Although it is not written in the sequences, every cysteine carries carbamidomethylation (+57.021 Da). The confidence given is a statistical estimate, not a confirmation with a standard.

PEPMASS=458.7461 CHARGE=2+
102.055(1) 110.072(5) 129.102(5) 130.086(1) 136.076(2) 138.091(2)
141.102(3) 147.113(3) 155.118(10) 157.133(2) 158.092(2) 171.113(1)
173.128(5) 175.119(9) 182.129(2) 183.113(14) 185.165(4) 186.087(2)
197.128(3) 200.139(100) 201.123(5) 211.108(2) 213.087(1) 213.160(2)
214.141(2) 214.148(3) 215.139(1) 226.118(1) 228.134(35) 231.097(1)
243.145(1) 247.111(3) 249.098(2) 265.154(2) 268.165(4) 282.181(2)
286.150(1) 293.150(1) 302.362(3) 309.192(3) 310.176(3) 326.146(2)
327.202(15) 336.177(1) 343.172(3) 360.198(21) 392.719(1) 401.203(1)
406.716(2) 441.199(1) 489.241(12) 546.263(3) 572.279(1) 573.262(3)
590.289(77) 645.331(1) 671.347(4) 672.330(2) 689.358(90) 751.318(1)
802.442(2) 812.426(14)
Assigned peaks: 175.119 is y1, 360.198 is y3, 489.241 is y4, 590.289 is y5, 689.358 is y6, 802.442 is y7, 228.134 is b2, 327.202 is b3, 158.092 is y1-NH3, 286.150 is y2-NH3, 343.172 is y3-NH3, 572.279 is y5-H2O, 573.262 is y5-NH3, 671.347 is y6-H2O, 672.330 is y6-NH3, 336.177 is y6-H2O++, 392.719 is y7-H2O++, 211.108 is b2-NH3, 309.192 is b3-H2O, 310.176 is b3-NH3, 200.139 is a2, 173.128 is int(VT-CO), 183.113 is int(VT-H2O), 185.165 is int(LV-CO), 186.087 is int(GQ), 201.123 is int(VT), 213.087 is int(TE-H2O), 213.160 is int(LV), 231.097 is int(TE), 102.055 is E immonium
Match: NLVTEGQR
Probability: 0.99
Mods: none; Chemical formula: C37H65N13O14; Error: +0.3 ppm

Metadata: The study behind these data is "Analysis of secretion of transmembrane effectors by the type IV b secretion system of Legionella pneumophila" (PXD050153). The material is from Legionella pneumophila. Protease used: trypsin. MS instrument: Q Exactive | fragmentation: HCD.